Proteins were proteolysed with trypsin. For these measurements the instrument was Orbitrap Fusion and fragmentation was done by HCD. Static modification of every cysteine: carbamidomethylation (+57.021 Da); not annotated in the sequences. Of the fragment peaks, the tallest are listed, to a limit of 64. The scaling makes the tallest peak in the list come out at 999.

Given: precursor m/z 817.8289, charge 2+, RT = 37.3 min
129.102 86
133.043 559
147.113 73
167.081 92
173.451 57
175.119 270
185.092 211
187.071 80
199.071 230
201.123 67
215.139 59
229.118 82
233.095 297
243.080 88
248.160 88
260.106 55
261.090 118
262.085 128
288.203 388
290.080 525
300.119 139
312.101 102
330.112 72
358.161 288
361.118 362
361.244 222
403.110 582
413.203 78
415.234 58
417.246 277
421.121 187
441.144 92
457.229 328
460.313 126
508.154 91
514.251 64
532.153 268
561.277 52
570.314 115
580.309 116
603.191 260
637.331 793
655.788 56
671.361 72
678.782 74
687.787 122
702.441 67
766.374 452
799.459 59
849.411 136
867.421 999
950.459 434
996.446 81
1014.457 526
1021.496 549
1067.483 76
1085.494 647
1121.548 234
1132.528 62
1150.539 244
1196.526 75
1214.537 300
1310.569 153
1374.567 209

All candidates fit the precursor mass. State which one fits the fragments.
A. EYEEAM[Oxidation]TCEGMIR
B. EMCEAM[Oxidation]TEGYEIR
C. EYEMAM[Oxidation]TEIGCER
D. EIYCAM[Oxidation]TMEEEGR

Answer: B
Matched b and y ions by option: 2 for A, 14 for B, 1 for C and 1 for D.

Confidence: confident, 99%
Fragment ions:
y7	867.421
y5	637.331
y9	1085.494
b3-H2O	403.110
C(cam) immonium	133.043
y9-CH4SO	1021.496
y8	1014.457
int CE	290.080
y6	766.374
y8-CH4SO	950.459
y2	288.203
int CEA	361.118
y10	1214.537
a2	233.095
y3	417.246
y1	175.119
b4-H2O	532.153
b5-H2O	603.191
y10-CH4SO	1150.539
y11	1374.567
b3	421.121
y11-CH4SO	1310.569
y7-H2O	849.411
int CE-CO	262.085
y11²⁺	687.787
b2	261.090
y4	580.309
int CEAM[Oxidation]	508.154
b2-H2O	243.080
y8-H2O	996.446
int EG	187.071
y9-H2O	1067.483
y10-H2O	1196.526
y11-H2O²⁺	678.782
y11-CH4SO²⁺	655.788